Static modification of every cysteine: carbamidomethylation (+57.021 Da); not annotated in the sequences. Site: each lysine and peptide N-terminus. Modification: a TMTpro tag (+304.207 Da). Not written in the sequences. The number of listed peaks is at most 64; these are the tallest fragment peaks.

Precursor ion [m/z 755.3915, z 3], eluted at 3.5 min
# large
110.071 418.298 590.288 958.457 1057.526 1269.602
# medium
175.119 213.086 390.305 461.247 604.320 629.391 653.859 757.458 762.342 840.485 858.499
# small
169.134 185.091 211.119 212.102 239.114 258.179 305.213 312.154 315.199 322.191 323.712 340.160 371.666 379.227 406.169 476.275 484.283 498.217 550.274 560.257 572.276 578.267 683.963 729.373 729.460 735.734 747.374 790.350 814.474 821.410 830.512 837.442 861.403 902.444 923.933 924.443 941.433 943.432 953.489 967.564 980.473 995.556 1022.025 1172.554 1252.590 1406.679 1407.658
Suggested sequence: LPNQTHPDVPVGDESQAR
Confidence: 99%
Modified residues: only the fixed ones
Elemental formula: C90[13C]7H155N27[15N]2O33
Precursor mass error: +0.4 ppm
Matched intensity: 82%
Bonds covered: 13 of 17
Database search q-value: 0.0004
Order taken from the database: P2-N3, G12-D13, S15-A17
Assignments:
mz,ion
110.07,Imm-H
175.12,y1
185.09,int. PD-28
211.12,int. TH-28
212.10,int. PN
213.09,int. PD
239.11,int. TH
305.21,whole tag
312.15,int. PDV
340.16,int. PNQ
390.31,a1
418.30,b1
461.25,y4
498.22,int. PVGDE
572.28,y5-18
578.27,y11-17^2
590.29,y5
604.32,b8^2
629.39,b3
653.86,b9^2
729.46,a4
757.46,b4
762.34,y7
840.49,b5-18
858.50,b5
861.40,y8
923.93,y17^2
924.44,y17^2 iso1
941.43,y9-17
958.46,y9
967.56,a6
995.56,b6
1057.53,y10
1172.55,y11
1252.59,y12-17
1269.60,y12
1406.68,y13

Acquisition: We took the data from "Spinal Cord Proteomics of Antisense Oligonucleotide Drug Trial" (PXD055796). Sampled organism(s): Homo sapiens. Conditions of this sample: run type: fraction series; material: spinal cord tissue; extract: high-pH reversed-phase peptide fraction; fraction: 54. Cleaved with trypsin. The measurements used Orbitrap Astral as the mass spectrometer and HCD for fragmentation.